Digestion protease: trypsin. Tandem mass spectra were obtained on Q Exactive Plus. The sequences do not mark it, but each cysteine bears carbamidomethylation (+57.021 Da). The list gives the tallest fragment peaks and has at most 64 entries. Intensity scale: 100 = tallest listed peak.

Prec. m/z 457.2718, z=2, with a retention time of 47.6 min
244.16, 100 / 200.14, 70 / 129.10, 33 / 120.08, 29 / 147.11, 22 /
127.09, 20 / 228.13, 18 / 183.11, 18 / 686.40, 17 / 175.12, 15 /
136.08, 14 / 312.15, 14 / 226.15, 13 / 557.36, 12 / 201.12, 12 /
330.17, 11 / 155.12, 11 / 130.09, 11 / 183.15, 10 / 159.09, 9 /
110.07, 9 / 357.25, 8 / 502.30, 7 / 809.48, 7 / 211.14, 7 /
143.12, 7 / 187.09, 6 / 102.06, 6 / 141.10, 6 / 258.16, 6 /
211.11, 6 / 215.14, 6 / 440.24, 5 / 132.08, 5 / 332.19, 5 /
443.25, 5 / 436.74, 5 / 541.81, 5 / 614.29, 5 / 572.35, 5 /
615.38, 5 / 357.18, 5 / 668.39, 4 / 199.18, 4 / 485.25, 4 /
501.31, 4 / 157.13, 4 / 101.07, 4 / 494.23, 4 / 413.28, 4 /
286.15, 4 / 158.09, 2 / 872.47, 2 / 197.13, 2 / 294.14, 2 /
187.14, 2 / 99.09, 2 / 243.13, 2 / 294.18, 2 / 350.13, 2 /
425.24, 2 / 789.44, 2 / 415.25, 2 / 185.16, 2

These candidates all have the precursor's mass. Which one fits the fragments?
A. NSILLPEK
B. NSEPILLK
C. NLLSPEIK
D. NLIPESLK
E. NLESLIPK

Answer: E
Compare the matched b and y ions: 1 for A, 1 for B, 3 for C, 3 for D and 7 for E.

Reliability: very strong, 99%
Interpreted peaks: 102.06 is imm(E) | 129.10 is y1-H2O | 130.09 is y1-NH3 | 147.11 is y1 | 183.11 is int SL-H2O | 183.15 is int IP-CO | 200.14 is a2 | 201.12 is int SL | 211.11 is b2-NH3 | 211.14 is int IP | 215.14 is int LE-CO | 226.15 is y2-H2O | 228.13 is b2 | 243.13 is int LE | 244.16 is y2 | 312.15 is int LES-H2O | 330.17 is int LES | 357.18 is b3 | 357.25 is y3 | 443.25 is int LESL | 557.36 is y5 | 668.39 is y6-H2O | 686.40 is y6
Likely co-fragmented peptide: EHGAVFLIGIGGAK (3+), giving 332.19 is y4 | 494.23 is b5 | 502.30 is y6 | 615.38 is y7